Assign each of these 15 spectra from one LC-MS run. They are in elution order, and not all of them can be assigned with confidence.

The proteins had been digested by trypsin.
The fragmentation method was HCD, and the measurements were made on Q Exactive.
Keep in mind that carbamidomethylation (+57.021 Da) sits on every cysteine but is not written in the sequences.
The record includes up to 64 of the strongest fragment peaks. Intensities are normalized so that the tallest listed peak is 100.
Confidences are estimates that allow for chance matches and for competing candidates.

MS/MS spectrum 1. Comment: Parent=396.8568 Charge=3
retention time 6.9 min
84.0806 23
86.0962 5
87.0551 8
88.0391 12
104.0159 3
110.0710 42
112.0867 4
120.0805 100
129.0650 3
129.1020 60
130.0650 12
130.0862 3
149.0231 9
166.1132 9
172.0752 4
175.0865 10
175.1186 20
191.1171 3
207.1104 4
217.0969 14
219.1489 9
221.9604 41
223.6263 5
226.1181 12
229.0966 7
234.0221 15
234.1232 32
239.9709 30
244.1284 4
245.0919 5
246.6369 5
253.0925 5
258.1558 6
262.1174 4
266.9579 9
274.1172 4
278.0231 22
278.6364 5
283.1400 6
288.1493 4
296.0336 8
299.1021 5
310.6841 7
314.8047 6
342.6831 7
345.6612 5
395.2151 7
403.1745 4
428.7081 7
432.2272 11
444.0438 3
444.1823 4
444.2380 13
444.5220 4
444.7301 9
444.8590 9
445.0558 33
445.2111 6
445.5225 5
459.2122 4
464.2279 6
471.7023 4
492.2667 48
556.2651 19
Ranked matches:
1. NFAGDKPHM[Oxidation]R 0.99
Intensity explained: 47%
Bond coverage: 6 of 9
Identified fragments:
mz,ion
175.1186,y1
459.2122,y3
556.2651,y4
278.6364,y4^2
342.6831,y5^2
428.7081,y7^2
464.2279,y8^2
262.1174,b2
258.1558,y2-64
395.2151,y3-64
492.2667,y4-64
246.6369,y4-64^2
310.6841,y5-64^2
432.2272,y8-64^2
245.0919,b2-17
87.0551,a1
234.1232,a2
84.0806,imm. K-17
88.0391,imm. D
110.0710,imm. H
112.0867,imm. R-17
120.0805,imm. F

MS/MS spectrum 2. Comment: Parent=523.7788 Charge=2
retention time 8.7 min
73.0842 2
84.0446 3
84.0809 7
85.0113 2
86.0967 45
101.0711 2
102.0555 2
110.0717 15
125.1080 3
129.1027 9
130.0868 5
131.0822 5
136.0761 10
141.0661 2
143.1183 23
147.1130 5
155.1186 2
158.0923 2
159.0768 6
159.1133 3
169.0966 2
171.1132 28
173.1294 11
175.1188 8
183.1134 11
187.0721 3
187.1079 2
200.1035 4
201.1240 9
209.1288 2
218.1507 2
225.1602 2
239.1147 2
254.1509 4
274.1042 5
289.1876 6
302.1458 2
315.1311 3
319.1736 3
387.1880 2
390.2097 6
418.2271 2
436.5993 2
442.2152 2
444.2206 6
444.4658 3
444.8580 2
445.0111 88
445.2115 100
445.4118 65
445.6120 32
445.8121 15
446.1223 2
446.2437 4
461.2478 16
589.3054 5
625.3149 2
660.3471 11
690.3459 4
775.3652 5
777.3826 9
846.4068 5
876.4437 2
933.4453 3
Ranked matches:
1. VAVSSNAEAAK 0.90
Intensity explained: 18%
Bond coverage: 7 of 10
Identified fragments:
mz,ion
147.1130,y1
218.1507,y2
289.1876,y3
418.2271,y4
690.3459,y7
777.3826,y8
876.4437,y9
171.1132,b2
129.1027,y1-18
130.0868,y1-17
201.1240,y2-17
143.1183,a2
84.0446,imm. E-18
84.0809,imm. K-17
102.0555,imm. E

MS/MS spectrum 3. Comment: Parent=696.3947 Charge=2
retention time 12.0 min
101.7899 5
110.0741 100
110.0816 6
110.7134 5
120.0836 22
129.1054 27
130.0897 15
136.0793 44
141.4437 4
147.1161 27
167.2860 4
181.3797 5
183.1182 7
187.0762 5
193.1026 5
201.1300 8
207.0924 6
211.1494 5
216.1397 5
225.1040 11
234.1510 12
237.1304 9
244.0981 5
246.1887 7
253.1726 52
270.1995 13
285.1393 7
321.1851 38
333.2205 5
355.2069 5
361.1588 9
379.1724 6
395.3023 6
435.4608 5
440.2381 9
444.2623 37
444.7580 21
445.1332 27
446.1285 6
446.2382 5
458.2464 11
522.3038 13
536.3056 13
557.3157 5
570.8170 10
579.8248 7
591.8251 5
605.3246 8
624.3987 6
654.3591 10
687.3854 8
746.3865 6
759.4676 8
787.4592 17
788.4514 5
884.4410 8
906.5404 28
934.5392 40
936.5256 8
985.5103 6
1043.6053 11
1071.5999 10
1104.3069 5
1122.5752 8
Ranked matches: no confident match

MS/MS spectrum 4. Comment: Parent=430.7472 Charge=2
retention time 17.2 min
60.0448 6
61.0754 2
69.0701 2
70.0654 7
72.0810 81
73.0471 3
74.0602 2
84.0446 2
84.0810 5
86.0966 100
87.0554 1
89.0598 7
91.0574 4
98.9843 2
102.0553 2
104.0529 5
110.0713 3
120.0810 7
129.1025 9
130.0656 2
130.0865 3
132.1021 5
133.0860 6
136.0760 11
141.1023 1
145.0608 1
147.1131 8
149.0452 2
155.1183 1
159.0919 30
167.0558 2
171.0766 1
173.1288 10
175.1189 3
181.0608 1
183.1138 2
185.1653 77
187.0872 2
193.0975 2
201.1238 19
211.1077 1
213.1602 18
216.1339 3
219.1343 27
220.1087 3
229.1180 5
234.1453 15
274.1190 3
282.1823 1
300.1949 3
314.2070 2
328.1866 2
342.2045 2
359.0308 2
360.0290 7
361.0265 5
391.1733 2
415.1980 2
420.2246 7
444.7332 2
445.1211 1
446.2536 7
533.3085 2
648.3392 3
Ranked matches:
1. VIDLWSK 0.65
2. something unlisted 0.35
Identified fragments:
mz,ion
147.1131,y1
234.1453,y2
420.2246,y3
533.3085,y4
648.3392,y5
213.1602,b2
328.1866,b3
129.1025,y1-18
130.0865,y1-17
216.1339,y2-18
185.1653,a2
300.1949,a3
201.1238,internal ID-28
229.1180,internal ID
274.1190,internal WS
342.2045,internal IDL
415.1980,internal DLW
60.0448,imm. S
72.0810,imm. V
84.0810,imm. K-17
86.0966,imm. L/I
159.0919,imm. W

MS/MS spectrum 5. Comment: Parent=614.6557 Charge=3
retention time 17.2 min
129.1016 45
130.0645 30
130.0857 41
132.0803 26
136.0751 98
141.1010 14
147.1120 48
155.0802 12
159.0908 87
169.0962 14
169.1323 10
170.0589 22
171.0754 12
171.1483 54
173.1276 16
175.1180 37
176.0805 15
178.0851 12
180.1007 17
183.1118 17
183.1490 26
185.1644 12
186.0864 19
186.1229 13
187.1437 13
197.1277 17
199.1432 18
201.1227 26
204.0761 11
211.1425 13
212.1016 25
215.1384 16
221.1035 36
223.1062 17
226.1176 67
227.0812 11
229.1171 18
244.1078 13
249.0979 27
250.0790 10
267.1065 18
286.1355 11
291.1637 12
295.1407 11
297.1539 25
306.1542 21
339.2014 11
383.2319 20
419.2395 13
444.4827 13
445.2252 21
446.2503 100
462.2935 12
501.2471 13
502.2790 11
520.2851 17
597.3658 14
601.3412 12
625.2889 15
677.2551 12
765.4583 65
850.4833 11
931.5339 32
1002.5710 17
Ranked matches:
1. WGTYGEVANVPAHLTVK 0.90
Intensity explained: 31%
Bond coverage: 4 of 16
Identified fragments:
mz,ion
147.1120,y1
597.3658,y5
765.4583,y7
383.2319,y7^2
244.1078,b2
129.1016,y1-18
130.0857,y1-17
306.1542,internal PAH
419.2395,internal PAHL
520.2851,internal PAHLT
136.0751,imm. Y
159.0908,imm. W

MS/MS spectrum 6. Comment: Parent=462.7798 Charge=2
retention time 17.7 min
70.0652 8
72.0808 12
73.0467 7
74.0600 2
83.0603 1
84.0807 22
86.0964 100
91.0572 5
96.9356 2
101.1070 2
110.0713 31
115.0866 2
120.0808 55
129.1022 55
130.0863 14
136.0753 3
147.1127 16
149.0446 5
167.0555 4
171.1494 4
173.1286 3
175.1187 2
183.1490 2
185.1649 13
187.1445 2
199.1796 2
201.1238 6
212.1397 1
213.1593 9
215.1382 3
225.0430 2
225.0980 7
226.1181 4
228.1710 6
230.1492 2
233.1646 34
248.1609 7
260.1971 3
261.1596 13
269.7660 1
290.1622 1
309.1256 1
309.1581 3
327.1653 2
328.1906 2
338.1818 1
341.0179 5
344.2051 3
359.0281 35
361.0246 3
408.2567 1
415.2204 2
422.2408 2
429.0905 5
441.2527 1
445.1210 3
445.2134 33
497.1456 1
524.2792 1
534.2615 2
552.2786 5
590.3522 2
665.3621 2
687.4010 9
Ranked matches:
1. HSIVDLLK 0.65
2. something unlisted 0.35
Identified fragments:
mz,ion
147.1127,y1
260.1971,y2
225.0980,b2
338.1818,b3
552.2786,b5
665.3621,b6
129.1022,y1-18
130.0863,y1-17
534.2615,b5-18
524.2792,a5
415.2204,internal SIVD
72.0808,imm. V
84.0807,imm. K-17
86.0964,imm. L/I
101.1070,imm. K
110.0713,imm. H

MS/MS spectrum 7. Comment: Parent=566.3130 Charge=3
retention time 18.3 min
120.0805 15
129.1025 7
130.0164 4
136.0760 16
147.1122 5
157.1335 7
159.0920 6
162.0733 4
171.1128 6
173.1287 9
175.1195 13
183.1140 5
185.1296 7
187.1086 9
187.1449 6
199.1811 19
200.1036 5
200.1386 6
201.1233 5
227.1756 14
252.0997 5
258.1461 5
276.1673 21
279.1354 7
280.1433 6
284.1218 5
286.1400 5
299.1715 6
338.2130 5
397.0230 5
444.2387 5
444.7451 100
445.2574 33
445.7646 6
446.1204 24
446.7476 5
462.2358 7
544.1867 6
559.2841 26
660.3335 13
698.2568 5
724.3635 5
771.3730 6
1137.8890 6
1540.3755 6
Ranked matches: no peptide assigned

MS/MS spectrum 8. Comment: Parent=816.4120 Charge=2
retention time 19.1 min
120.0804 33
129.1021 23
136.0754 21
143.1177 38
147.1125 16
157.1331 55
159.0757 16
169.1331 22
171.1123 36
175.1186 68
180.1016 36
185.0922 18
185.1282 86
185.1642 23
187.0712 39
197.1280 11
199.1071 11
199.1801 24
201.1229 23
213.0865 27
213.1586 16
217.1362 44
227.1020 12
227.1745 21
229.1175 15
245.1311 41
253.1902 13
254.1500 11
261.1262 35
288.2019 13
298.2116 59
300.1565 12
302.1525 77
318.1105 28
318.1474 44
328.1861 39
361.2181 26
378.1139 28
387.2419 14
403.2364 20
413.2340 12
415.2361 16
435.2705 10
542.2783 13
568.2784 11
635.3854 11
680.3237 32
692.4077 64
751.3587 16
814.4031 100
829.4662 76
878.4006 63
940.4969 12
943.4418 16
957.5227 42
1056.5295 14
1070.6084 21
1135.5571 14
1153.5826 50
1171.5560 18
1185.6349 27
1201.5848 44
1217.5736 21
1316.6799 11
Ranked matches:
1. IMGIPEEEQM[Oxidation]GLLR 0.50
2. something unlisted 0.50
Identified fragments:
mz,ion
175.1186,y1
288.2019,y2
1217.5736,y10
245.1311,b2
302.1525,b3
415.2361,b4
1056.5295,y9-64
1153.5826,y10-64
751.3587,y13-17^2
217.1362,a2
387.2419,a4

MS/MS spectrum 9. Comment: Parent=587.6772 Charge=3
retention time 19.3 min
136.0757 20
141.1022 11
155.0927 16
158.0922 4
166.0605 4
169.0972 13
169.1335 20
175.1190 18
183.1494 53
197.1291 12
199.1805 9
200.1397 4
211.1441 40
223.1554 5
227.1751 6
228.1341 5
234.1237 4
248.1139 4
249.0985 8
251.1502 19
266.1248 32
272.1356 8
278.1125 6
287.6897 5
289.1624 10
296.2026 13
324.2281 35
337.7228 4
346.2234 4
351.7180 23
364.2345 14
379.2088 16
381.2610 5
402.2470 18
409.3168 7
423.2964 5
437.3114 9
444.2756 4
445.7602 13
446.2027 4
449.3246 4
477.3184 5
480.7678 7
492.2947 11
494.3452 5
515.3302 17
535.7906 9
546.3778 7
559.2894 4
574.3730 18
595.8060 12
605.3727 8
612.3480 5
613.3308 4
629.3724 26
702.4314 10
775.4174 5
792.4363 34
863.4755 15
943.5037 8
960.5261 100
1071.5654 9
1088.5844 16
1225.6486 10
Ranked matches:
1. VPLLIHQPAYNLLNR 0.99
Intensity explained: 82%
Bond coverage: 12 of 14
Identified fragments:
mz,ion
175.1190,y1
289.1624,y2
402.2470,y3
515.3302,y4
629.3724,y5
792.4363,y6
863.4755,y7
960.5261,y8
480.7678,y8^2
1088.5844,y9
1225.6486,y10
613.3308,y10^2
197.1291,b2
423.2964,b4
158.0922,y1-17
272.1356,y2-17
612.3480,y5-17
775.4174,y6-17
943.5037,y8-17
1071.5654,y9-17
169.1335,a2
141.1022,internal PA-28
169.0972,internal PA
183.1494,internal PL-28
199.1805,internal LL-28
200.1397,internal NL-28
211.1441,internal PL
223.1554,internal IH-28
227.1751,internal LL
228.1341,internal NL
251.1502,internal IH
266.1248,internal HQ
278.1125,internal YN
324.2281,internal PLL
364.2345,internal LIH
379.2088,internal IHQ
437.3114,internal PLLI
446.2027,internal PAYN
477.3184,internal LLIH
492.2947,internal LIHQ
559.2894,internal PAYNL
574.3730,internal PLLIH
702.4314,internal PLLIHQ
136.0757,imm. Y

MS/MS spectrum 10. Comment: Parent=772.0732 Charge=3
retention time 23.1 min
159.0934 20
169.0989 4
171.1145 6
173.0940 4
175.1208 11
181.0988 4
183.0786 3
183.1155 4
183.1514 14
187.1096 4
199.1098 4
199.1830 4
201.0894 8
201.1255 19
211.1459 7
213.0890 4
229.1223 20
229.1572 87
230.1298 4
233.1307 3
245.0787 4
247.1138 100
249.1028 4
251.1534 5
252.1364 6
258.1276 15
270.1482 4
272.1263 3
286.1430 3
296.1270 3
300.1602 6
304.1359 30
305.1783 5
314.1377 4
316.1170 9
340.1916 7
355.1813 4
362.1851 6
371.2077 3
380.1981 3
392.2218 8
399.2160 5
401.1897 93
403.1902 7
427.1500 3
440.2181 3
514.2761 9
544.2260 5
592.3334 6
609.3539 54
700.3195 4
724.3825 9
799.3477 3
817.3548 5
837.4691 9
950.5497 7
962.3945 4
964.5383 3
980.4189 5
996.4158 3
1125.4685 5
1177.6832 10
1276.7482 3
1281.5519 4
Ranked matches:
1. AGPTDGEAPIEVGGLLLDPISHR 0.90
Intensity explained: 16%
Bond coverage: 8 of 22
Identified fragments:
mz,ion
175.1208,y1
399.2160,y3
609.3539,y5
305.1783,y5^2
724.3825,y6
837.4691,y7
950.5497,y8
1177.6832,y11
1276.7482,y12
592.3334,y5-17

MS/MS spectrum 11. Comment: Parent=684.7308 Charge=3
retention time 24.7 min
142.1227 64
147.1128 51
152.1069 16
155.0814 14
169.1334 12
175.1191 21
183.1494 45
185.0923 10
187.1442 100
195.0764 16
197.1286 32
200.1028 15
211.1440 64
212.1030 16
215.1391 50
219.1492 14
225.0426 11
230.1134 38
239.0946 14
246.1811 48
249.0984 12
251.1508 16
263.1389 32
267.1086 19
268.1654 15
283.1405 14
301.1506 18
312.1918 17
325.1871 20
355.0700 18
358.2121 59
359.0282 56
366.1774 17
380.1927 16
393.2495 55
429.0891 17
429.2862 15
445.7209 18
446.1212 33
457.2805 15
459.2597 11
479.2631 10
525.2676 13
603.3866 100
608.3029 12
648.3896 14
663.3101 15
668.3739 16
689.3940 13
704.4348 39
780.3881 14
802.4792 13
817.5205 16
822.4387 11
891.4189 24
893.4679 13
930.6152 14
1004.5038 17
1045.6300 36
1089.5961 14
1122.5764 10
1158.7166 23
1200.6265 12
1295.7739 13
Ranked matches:
1. ITQATLEHLDLLTPLFVK 0.99
Intensity explained: 49%
Bond coverage: 11 of 17
Identified fragments:
mz,ion
147.1128,y1
246.1811,y2
393.2495,y3
197.1286,y3^2
603.3866,y5
704.4348,y6
817.5205,y7
1045.6300,y9
1158.7166,y10
1295.7739,y11
648.3896,y11^2
215.1391,b2
1122.5764,b10
325.1871,b3-18
187.1442,a2
283.1405,internal TQA-18
301.1506,internal TQA
312.1918,internal LTP
358.2121,internal PLF
366.1774,internal HLD
380.1927,internal LEH
457.2805,internal PLFV
459.2597,internal TPLF
479.2631,internal HLDL

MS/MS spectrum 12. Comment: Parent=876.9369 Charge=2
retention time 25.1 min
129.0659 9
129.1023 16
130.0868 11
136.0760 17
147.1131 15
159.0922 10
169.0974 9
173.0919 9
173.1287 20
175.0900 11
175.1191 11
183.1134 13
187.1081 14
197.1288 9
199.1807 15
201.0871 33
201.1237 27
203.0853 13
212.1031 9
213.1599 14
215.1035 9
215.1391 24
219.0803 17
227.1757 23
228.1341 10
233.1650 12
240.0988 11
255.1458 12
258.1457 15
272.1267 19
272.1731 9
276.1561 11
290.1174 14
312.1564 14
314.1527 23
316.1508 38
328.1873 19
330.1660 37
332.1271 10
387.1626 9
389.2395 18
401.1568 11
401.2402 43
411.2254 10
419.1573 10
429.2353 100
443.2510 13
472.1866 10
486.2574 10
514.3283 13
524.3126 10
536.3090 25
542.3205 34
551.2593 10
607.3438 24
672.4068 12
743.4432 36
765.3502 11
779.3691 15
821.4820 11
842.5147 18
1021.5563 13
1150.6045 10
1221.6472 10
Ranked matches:
1. ISMAEAEAETIAFLEK 0.99
Intensity explained: 29%
Bond coverage: 10 of 15
Identified fragments:
mz,ion
147.1131,y1
276.1561,y2
389.2395,y3
536.3090,y4
607.3438,y5
821.4820,y7
1021.5563,y9
1150.6045,y10
1221.6472,y11
201.1237,b2
129.1023,y1-18
130.0868,y1-17
258.1457,y2-18
183.1134,b2-18
314.1527,b3-18
173.1287,a2
272.1267,internal AEA
290.1174,internal SMA
332.1271,internal MAE
419.1573,internal SMAE

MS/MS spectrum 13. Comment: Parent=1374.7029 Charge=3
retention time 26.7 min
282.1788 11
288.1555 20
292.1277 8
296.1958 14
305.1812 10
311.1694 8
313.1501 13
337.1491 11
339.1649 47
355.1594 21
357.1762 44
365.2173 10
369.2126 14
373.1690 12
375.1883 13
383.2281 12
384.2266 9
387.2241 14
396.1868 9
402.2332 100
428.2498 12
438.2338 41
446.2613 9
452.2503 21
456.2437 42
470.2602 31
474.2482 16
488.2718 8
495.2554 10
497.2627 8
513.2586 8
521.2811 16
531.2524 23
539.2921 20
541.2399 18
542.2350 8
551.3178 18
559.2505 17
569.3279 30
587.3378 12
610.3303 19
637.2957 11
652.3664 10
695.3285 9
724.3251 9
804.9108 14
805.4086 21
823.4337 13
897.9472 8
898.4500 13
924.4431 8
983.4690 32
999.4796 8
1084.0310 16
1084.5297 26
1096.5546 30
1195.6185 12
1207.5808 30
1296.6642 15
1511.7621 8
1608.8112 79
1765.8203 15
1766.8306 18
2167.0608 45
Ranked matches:
1. TVSSVLQSGFYSLSSLVTVPSSTWPSQTVICNVAHPASK 0.90
Intensity explained: 62%
Bond coverage: 17 of 38
Identified fragments:
mz,ion
305.1812,y3
402.2332,y4
539.2921,y5
610.3303,y6
823.4337,y8
983.4690,y9
1096.5546,y10
1195.6185,y11
1296.6642,y12
1511.7621,y14
1608.8112,y15
804.9108,y15^2
897.9472,y16^2
2167.0608,y20
1084.0310,y20^2
288.1555,b3
375.1883,b4
474.2482,b5
587.3378,b6
384.2266,y4-18
521.2811,y5-18
357.1762,b4-18
456.2437,b5-18
569.3279,b6-18
446.2613,a5
292.1277,internal SGF
313.1501,internal PSQ
373.1690,internal PSST
387.2241,internal SSVL
428.2498,internal SVLQ
559.2505,internal PSSTW
805.4086,y15^2 M+1
898.4500,y16^2 M+1
1084.5297,y20^2 M+1

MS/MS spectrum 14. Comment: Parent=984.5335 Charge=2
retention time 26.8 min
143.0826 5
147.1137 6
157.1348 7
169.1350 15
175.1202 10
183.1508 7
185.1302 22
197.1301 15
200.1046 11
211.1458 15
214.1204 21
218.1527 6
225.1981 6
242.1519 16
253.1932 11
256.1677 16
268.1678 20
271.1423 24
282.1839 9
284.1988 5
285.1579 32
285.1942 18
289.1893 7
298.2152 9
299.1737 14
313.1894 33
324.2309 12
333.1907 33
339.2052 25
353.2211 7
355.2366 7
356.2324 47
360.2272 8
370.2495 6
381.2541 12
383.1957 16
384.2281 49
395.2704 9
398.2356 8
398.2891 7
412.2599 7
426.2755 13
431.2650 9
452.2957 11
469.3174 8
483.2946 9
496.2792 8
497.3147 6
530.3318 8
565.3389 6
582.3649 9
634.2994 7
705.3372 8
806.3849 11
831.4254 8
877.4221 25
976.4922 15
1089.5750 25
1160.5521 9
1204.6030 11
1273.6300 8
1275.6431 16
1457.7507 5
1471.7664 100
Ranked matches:
1. VNALIAILAAEGEDVAEAAK 0.90
Intensity explained: 11%
Bond coverage: 9 of 19
Identified fragments:
mz,ion
147.1137,y1
218.1527,y2
289.1893,y3
1160.5521,y12
1273.6300,y13
1457.7507,y15
214.1204,b2
285.1579,b3
582.3649,b6
565.3389,b6-17

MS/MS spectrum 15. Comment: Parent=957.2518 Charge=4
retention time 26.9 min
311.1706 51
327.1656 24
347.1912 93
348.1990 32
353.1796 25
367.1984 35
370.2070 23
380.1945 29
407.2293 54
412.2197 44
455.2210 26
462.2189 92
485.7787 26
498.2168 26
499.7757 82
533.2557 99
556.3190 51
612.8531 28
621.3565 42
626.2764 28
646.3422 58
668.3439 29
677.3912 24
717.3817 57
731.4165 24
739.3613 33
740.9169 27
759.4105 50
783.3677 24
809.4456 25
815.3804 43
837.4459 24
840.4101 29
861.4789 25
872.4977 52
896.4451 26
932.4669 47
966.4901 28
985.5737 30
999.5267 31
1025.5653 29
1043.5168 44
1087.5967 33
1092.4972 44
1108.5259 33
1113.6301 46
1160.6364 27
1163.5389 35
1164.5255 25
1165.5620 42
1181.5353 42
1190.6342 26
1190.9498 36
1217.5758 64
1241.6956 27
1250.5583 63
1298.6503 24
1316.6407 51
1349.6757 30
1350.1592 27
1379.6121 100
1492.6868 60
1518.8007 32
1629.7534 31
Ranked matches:
1. QKPVNTPLHLLQQLSGSLLEHLESACSQALADAEK 0.90
Intensity explained: 50%
Bond coverage: 14 of 34
Identified fragments:
mz,ion
347.1912,y3
462.2189,y4
533.2557,y5
646.3422,y6
717.3817,y7
932.4669,y9
1092.4972,y10
1163.5389,y11
1250.5583,y12
1379.6121,y13
1492.6868,y14
1629.7534,y15
815.3804,y15^2
1108.5259,y21^2
739.3613,y21^3
1349.6757,y25^2
861.4789,b8-17
499.7757,b9-17^2
556.3190,b10-17^2
612.8531,b11-17^2
740.9169,b13-17^2
311.1706,internal PVN
370.2070,internal LQQ
380.1945,internal LEH
412.2197,internal PVNT